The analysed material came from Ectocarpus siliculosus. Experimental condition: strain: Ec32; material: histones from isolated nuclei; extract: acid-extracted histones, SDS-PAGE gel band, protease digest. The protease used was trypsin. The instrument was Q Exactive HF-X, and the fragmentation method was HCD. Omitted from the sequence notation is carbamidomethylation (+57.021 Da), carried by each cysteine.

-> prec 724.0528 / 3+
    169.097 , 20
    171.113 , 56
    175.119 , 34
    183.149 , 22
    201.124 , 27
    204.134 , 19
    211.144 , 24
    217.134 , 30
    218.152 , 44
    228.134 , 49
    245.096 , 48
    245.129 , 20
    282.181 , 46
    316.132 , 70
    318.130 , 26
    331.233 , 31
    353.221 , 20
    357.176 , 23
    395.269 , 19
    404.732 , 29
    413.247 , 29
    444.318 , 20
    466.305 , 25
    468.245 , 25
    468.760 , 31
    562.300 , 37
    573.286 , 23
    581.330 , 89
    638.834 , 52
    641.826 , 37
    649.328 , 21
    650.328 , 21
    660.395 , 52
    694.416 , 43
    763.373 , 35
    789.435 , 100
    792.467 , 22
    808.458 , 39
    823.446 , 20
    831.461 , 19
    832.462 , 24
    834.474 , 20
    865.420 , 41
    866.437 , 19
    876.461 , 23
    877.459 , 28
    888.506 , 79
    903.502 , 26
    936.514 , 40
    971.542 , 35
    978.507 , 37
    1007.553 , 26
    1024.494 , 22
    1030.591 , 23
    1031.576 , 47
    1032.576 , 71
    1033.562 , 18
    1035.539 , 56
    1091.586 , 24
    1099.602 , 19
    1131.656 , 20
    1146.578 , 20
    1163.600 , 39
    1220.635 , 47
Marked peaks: y2 +AK (218.152), y3 +L (331.233), y4 +L (444.318), y6 +SE (660.395), y7 +E (789.435), y8 +V (888.506), y9 +M(+15.99) (1035.539), y10 +Q (1163.600), b2 +LP (211.144), b3 +A (282.181), b4 +L (395.269), b5 +A (466.305), b6 +D (581.330), b7 +L (694.416), b8 +N (808.458), b9 +Q (936.514), b10 +A (1007.553), y2-NH3 (201.124), y9-CH4SO (971.542), y10-CH4SO (1099.602), y10-NH3 (1146.578), a2 (183.149), int(PALA) (353.221), int(PALAD) (468.245)
Call: LPALADLNQAQM(+15.99)VESELLAK (0.98)
Chemical formula: C94H160N24O32S | Monoisotopic mass: 2169.1351 Da | Precursor error: +0.7 ppm | Bonds covered: 16 of 19 | Taxon: Ectocarpus siliculosus | Observed mass: 2169.137 Da | Stretches of unproven order: L1-P2, S15-E16, A19-K20
Probably mixed in: AVVGSSLGNVFLM(+15.99)LNSPNFGK (3+), giving b2 (171.113), y2 (204.134), y5 (562.300), y6 (649.328), y7 (763.373), y8 (876.461)